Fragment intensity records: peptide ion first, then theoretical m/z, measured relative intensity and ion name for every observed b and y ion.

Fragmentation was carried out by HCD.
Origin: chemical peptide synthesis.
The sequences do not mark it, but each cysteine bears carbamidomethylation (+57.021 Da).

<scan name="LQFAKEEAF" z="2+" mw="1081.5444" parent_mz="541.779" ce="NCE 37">
<mz>166.086 237.123 242.150 312.155 359.200 366.166 389.218 459.240 460.255 495.209 623.304 694.341 717.393 841.409 846.436 917.473 969.468</mz>
<rel>100 24 98 2 1 2 16 9 6 3 36 27 4 26 6 3 1</rel>
<annotation>"y1" "y2" "b2" "y5^2" "b6^2" "y3" "b3" "b8^2" "b4" "y4" "y5" "y6" "b6" "y7" "b7" "b8" "y8"</annotation>
</scan>

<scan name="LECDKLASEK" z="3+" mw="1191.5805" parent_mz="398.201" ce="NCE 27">
<mz>147.113 243.134 274.158 276.155 338.205 363.187 380.189 395.719 403.165 415.707 434.225 475.734 518.192 540.255 547.309 646.286 675.404 759.371 790.430</mz>
<rel>27 20 3 7 6 23 1 6 3 1 38 100 2 80 27 4 10 1 14</rel>
<annotation>"y1" "b2" "y5^2" "y2" "y6^2" "y3" "b6^2" "y7^2" "b3" "b7^2" "y4" "y8^2" "b4" "y9^2" "y5" "b5" "y6" "b6" "y7"</annotation>
</scan>

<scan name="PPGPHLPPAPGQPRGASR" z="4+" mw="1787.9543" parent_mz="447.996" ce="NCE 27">
<mz>175.119 195.113 243.627 252.134 300.169 309.170 322.185 333.188 348.695 365.200 390.210 397.221 397.551 414.725 432.740 435.246 463.252 486.246 498.770 509.777 513.283 532.290 547.297 564.641 595.823 599.330 622.333 643.363 652.365 696.383 864.473 925.496</mz>
<rel>1 1 13 1 12 4 1 1 8 8 1 1 100 1 3 1 30 25 9 1 1 1 71 12 66 35 4 1 2 1 1 1</rel>
<annotation>"y1" "b2" "b5^2" "b3" "b6^2" "y9^3" "y6^2" "y3" "b7^2" "y11^3" "y4" "b8^2" "y12^3" "y8^2" "b9^2" "y13^3" "y9^2" "b5" "y10^2" "b11^2" "y15^3" "y16^3" "y11^2" "y17^3" "y12^2" "b6" "b13^2" "y6" "y13^2" "b7" "b9" "y9"</annotation>
</scan>

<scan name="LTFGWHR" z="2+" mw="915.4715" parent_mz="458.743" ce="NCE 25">
<mz>175.119 215.139 278.143 312.178 351.677 362.207 402.201 419.229 498.257 555.279 605.308 702.347 742.367 803.395</mz>
<rel>9 32 3 9 72 1 47 2 11 47 1 100 2 27</rel>
<annotation>"y1" "b2" "y4^2" "y2" "y5^2" "b3" "y6^2" "b4" "y3" "y4" "b5" "y5" "b6" "y6"</annotation>
</scan>

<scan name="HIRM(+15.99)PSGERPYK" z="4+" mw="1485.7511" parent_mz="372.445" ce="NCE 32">
<mz>147.113 204.129 251.150 277.647 282.169 310.176 311.831 360.850 369.689 375.201 393.201 398.200 407.229 412.877 418.717 447.556 450.571 462.721 467.243 540.772 554.287 563.330 589.298 675.353 692.373 749.394 836.426</mz>
<rel>76 100 66 27 14 31 9 26 13 41 26 12 45 14 45 20 16 14 68 14 5 11 11 6 7 63 71</rel>
<annotation>"y1" "b3^2" "b2" "b4^2" "y4^2" "y2" "y8^3" "b9^3" "b6^2" "y6^2" "b10^3" "b7^2" "y3" "y10^3" "y7^2" "b11^3" "y11^3" "b8^2" "y8^2" "b9^2" "b4" "y4" "b10^2" "y11^2" "y5" "y6" "y7"</annotation>
</scan>

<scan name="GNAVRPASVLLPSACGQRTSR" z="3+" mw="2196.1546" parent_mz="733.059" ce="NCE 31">
<mz>172.072 175.119 243.109 260.154 262.151 342.177 352.694 363.199 377.204 426.738 432.709 483.280 498.278 560.270 616.812 673.354 753.400 766.404 801.923 850.449 852.469 917.989 928.500 935.448 965.553 1012.029 1022.480 1078.637 1119.532</mz>
<rel>10 25 23 2 5 4 4 4 4 7 3 11 19 40 9 8 8 7 5 100 37 4 3 3 43 10 4 34 14</rel>
<annotation>"b2" "y1" "b3" "y4^2" "y2" "b4" "y6^2" "y3" "b8^2" "b9^2" "y7^2" "b10^2" "b5" "y10^2" "y11^2" "y12^2" "b8" "y14^2" "y15^2" "y16^2" "b9" "b18^2" "y17^2" "y8" "b10" "b20^2" "y9" "b11" "y10"</annotation>
</scan>

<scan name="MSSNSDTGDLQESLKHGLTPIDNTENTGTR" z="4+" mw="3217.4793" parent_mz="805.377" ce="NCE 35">
<mz>175.119 219.080 276.167 306.112 333.188 434.236 507.187 548.279 609.291 622.214 659.815 677.321 776.366 778.369 813.398 892.412 977.503 1007.439 1120.523 1217.576 1248.620 1318.623 1488.729</mz>
<rel>40 46 6 9 27 32 10 95 41 8 8 75 10 55 8 69 13 100 15 73 11 15 14</rel>
<annotation>"y1" "b2" "y2" "b3" "y3" "y4" "b5" "y5" "y11^2" "b6" "y12^2" "y6" "b22^3" "y7" "y15^2" "y8" "y18^2" "y9" "y10" "y11" "y23^2" "y12" "y14"</annotation>
</scan>

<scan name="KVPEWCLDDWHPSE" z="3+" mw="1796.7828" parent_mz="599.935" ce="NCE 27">
<mz>148.060 228.171 235.092 320.676 325.223 332.145 385.659 400.692 443.172 454.266 457.234 469.204 499.714 579.730 640.345 655.283 672.769 733.830 770.310 782.356 785.817 800.376 885.337 913.460 998.421 1028.487 1143.514 1158.452</mz>
<rel>54 36 3 11 3 34 4 40 7 28 6 16 8 13 22 33 5 3 39 2 48 46 100 6 56 2 3 8</rel>
<annotation>"y1" "b2" "y2" "b5^2" "b3" "y3" "y6^2" "b6^2" "y7^2" "b4" "b7^2" "y4" "y8^2" "y9^2" "b5" "y5" "y10^2" "b11^2" "y6" "b12^2" "y12^2" "b6" "y7" "b7" "y8" "b8" "b9" "y9"</annotation>
</scan>

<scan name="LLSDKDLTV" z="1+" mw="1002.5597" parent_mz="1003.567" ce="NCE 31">
<mz>219.134 227.175 314.207 429.234 557.329 575.340 672.356 690.367 777.399 785.440 886.488</mz>
<rel>2 21 6 18 22 17 100 9 15 61 30</rel>
<annotation>"y2" "b2" "b3" "b4" "b5" "y5" "b6" "y6" "y7" "b7" "b8"</annotation>
</scan>